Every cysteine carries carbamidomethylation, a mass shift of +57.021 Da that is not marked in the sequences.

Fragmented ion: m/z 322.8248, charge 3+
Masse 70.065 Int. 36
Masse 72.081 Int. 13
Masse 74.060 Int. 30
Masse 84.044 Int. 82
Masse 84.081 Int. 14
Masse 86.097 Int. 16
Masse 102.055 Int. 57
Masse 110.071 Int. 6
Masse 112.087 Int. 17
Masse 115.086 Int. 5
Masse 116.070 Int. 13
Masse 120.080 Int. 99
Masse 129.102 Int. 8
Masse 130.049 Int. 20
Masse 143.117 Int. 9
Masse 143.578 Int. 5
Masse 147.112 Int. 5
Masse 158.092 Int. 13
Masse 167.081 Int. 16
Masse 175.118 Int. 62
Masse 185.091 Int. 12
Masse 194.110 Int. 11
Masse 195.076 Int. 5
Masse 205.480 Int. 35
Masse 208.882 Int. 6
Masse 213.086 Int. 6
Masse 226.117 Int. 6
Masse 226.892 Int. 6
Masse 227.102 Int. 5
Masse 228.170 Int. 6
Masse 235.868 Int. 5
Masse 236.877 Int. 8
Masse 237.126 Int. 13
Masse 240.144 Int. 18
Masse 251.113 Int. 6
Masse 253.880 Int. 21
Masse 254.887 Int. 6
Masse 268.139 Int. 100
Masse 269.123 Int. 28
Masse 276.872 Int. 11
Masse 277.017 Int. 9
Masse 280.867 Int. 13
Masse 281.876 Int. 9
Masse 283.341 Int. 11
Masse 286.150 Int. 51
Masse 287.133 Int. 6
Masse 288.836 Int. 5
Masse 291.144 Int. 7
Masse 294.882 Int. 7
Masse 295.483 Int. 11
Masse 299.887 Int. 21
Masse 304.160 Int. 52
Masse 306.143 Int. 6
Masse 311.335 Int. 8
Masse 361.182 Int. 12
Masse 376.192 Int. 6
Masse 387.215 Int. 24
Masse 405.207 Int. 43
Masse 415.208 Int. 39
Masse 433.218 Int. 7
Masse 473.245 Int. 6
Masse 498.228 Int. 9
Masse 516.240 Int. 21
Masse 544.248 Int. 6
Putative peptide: ERFETER
Match probability: 98%
Chemical formula: C40H63N13O15
Calculated mass: 965.4567 Da
Precursor mass error: -4.2 ppm
Intensity explained: 59%
Protein match: Isoform 5 of LIM domain-binding protein 3 (Ldb3, Q9JKS4-5)
Residues: 297-303
Taxon: Mus musculus
Order taken from the database: E1-R2
Interpreted peaks:
  268.139 b2-18
  120.080 imm(F)
  84.044 imm(E-18)
  175.118 y1
  102.055 a1
  304.160 y2
  286.150 b2
  405.207 y3
  415.208 b3-18
  74.060 imm(T)
  269.123 b2-17
  516.240 y4-18
  112.087 imm(R-17)
  158.092 y1-17
  433.218 b3
  287.133 y2-17
  544.248 b4-18
  143.578 b2^2+

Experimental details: Taxon: Mus musculus. The sample: genotype: wild type; treatment: anti-DBT antibody pull-down. Enzyme used for proteolysis: trypsin. The spectra come from Q Exactive, and fragmentation was by HCD.